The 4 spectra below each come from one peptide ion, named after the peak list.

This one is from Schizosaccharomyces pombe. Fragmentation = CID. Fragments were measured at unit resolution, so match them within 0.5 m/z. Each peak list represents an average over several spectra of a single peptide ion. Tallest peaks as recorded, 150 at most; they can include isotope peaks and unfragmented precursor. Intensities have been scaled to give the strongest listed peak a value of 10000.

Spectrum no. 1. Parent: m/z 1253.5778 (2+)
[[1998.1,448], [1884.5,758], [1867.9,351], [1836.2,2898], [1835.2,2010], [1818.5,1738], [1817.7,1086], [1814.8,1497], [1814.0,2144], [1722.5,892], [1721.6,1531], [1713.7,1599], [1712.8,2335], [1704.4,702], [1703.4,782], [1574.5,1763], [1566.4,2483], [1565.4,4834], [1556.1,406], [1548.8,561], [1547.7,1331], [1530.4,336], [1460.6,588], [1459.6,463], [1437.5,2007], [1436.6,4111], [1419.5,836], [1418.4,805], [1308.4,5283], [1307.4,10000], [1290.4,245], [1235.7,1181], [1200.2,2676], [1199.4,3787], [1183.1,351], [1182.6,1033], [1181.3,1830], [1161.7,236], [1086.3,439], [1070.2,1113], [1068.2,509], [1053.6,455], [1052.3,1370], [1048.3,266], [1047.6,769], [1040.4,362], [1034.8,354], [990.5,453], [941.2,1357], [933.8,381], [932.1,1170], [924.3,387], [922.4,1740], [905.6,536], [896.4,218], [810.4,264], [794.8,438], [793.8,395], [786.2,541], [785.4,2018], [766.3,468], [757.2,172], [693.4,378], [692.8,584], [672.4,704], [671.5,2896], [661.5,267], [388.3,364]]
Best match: YVMDLATFEEPYDFNPGQIEK 99%
Calculated monoisotopic mass: 2505.1410 Da
Explained peaks: 671.5 = y6 | 785.4 = y7 +N | 932.1 = y8 +F | 1047.6 = y9 +D | 1307.4 = y11 +PY | 1436.6 = y12 +E | 1565.4 = y13 +E | 1712.8 = y14 +F | 1814.0 = y15 +T | 693.4 = b6 | 941.2 = b8 +TF | 1070.2 = b9 +E | 1199.4 = b10 +E | 1459.6 = b12 +PY | 1574.5 = b13 +D | 1721.6 = b14 +F | 1290.4 = y11-NH3 | 1419.5 = y12-NH3 | 1547.7 = y13-H2O | 1867.9 = y16-NH3 | 933.8 = y16-H2O++ | 990.5 = y17-H2O++ | 924.3 = b8-NH3 | 1052.3 = b9-H2O | 1181.3 = b10-H2O | 1817.7 = b15-H2O | 1818.5 = b15-NH3 | 766.3 = a7 | 672.4 = y6 isotope | 1308.4 = y11 isotope | 1437.5 = y12 isotope | 1548.8 = y13-H2O isotope | 1566.4 = y13 isotope | 1713.7 = y14 isotope | 1722.5 = b14 isotope | 1814.8 = y15 isotope

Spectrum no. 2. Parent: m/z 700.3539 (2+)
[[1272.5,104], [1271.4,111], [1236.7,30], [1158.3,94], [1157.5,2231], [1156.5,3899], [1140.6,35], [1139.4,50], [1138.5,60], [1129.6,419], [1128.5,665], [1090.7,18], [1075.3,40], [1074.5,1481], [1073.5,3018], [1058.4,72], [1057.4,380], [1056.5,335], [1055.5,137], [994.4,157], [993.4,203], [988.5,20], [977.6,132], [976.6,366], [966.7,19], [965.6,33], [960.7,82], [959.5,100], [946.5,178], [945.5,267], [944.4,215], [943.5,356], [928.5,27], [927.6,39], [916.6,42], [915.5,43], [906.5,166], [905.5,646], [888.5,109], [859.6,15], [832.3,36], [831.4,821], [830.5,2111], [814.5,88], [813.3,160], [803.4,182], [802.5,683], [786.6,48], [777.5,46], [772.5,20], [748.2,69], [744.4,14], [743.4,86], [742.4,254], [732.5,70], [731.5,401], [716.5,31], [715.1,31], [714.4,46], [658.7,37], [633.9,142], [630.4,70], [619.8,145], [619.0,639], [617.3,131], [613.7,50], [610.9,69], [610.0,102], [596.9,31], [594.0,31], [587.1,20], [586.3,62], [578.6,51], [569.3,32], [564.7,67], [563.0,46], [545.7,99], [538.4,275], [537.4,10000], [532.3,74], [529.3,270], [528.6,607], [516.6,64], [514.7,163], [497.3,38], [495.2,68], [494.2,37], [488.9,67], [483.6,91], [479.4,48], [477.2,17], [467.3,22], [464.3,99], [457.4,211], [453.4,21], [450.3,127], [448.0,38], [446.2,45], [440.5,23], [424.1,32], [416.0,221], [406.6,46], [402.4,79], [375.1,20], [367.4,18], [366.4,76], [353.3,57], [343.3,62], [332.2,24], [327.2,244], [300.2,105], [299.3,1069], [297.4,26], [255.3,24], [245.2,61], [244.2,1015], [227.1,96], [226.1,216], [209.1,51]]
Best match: YYPAYRENVPK 99%
Calculated monoisotopic mass: 1398.6932 Da
Explained peaks: 244.2 = y2 +PK | 457.4 = y4 +NV | 742.4 = y6 +RE | 905.5 = y7 +Y | 976.6 = y8 +A | 1073.5 = y9 +P | 537.4 = y9++ | 327.2 = b2 +YY | 943.5 = b7 | 1057.4 = b8 +N | 1156.5 = b9 +V | 226.1 = y2-H2O | 1056.5 = y9-NH3 | 299.3 = a2 | 1128.5 = a9 | 743.4 = y6 isotope | 906.5 = y7 isotope | 944.4 = b7 isotope | 977.6 = y8 isotope | 1058.4 = b8 isotope | 1074.5 = y9 isotope | 1157.5 = b9 isotope

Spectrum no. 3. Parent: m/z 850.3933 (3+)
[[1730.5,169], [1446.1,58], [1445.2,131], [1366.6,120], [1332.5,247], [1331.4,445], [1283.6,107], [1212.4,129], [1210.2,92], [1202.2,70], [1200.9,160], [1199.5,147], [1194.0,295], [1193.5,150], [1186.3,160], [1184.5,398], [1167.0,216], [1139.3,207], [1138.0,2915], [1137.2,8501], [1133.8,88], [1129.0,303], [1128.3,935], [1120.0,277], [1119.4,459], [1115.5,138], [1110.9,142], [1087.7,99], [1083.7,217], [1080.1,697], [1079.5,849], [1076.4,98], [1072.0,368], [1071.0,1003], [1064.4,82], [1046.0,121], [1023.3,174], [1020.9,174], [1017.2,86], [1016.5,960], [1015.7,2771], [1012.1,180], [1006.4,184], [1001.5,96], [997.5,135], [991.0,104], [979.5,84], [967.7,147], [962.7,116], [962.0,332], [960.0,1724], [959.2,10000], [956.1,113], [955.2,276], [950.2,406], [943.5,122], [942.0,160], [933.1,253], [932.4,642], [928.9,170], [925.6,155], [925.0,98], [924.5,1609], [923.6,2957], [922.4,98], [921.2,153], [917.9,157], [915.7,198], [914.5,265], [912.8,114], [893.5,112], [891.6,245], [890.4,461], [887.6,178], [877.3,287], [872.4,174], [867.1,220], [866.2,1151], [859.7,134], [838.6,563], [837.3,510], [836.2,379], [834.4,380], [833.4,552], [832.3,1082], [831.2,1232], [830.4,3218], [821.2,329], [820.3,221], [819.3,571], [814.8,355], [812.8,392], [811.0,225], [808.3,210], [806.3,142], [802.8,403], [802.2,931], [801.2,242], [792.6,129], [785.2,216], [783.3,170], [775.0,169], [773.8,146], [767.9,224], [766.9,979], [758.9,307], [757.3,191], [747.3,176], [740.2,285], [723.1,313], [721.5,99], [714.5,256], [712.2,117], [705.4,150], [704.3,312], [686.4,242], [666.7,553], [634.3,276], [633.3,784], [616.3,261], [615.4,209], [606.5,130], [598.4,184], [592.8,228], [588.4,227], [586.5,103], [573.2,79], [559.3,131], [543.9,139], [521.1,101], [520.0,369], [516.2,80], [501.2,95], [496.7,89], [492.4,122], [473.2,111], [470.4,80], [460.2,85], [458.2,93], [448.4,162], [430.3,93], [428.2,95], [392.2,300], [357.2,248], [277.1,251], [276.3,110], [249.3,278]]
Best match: YIDQLADAGASLFC[+57.0215]FHYEATEK 99%
Calculated monoisotopic mass: 2548.1580 Da
Explained peaks: 740.2 = y6 | 877.3 = y7 +H | 1184.5 = y9 +C[+57.0215]F | 592.8 = y9++ | 802.2 = y13++ | 830.4 = y14++ +G | 866.2 = y15++ +A | 923.6 = y16++ +D | 959.2 = y17++ +A | 1015.7 = y18++ +L | 1079.5 = y19++ +Q | 1137.2 = y20++ +D | 277.1 = b2 +YI | 392.2 = b3 +D | 633.3 = b5 +QL | 704.3 = b6 +A | 819.3 = b7 +D | 890.4 = b8 +A | 615.4 = b5-H2O | 686.4 = b6-H2O | 249.3 = a2 | 634.3 = b5 isotope | 705.4 = b6 isotope | 820.3 = b7 isotope | 891.6 = b8 isotope

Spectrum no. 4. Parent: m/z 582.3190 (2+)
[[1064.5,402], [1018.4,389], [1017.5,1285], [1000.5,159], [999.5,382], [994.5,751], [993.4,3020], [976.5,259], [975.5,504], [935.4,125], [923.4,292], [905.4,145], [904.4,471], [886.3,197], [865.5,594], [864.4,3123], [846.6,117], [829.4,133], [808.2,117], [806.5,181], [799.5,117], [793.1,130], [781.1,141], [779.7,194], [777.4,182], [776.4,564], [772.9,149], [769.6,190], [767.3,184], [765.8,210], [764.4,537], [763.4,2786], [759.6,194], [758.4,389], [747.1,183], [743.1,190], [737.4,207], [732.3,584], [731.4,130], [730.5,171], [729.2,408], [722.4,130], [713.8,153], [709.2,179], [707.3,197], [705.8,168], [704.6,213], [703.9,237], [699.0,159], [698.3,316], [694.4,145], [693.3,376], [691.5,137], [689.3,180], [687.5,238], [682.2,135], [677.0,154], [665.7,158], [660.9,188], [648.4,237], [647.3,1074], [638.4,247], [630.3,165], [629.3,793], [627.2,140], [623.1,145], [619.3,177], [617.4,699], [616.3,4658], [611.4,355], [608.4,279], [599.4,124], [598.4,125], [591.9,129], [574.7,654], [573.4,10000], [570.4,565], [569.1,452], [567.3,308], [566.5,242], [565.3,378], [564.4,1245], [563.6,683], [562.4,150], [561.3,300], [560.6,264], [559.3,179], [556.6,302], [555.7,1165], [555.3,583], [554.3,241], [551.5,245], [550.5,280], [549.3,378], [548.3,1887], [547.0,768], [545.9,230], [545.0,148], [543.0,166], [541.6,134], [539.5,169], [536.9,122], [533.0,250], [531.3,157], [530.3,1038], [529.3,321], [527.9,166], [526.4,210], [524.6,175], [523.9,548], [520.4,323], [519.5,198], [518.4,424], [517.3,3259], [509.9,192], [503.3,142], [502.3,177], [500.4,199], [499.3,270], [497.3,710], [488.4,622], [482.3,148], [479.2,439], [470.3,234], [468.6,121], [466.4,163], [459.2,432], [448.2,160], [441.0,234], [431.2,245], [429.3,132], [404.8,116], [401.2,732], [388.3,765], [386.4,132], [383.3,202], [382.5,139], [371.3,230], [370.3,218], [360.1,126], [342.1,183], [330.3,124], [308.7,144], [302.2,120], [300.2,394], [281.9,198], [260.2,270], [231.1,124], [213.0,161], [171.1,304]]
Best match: VAETFVEQLK 99%
Calculated monoisotopic mass: 1162.6234 Da
Explained peaks: 260.2 = y2 +LK | 388.3 = y3 +Q | 517.3 = y4 +E | 616.3 = y5 +V | 763.4 = y6 +F | 864.4 = y7 +T | 993.4 = y8 +E | 1064.5 = y9 +A | 171.1 = b2 +VA | 300.2 = b3 +E | 401.2 = b4 +T | 548.3 = b5 +F | 647.3 = b6 +V | 776.4 = b7 +E | 904.4 = b8 +Q | 1017.5 = b9 +L | 499.3 = y4-H2O | 975.5 = y8-H2O | 530.3 = b5-H2O | 629.3 = b6-H2O | 758.4 = b7-H2O | 999.5 = b9-H2O | 573.4 = parent-H2O++ | 518.4 = y4 isotope | 531.3 = b5-H2O isotope | 549.3 = b5 isotope | 617.4 = y5 isotope | 630.3 = b6-H2O isotope | 648.4 = b6 isotope | 759.6 = b7-H2O isotope | 764.4 = y6 isotope | 777.4 = b7 isotope | 865.5 = y7 isotope | 905.4 = b8 isotope | 994.5 = y8 isotope | 1018.4 = b9 isotope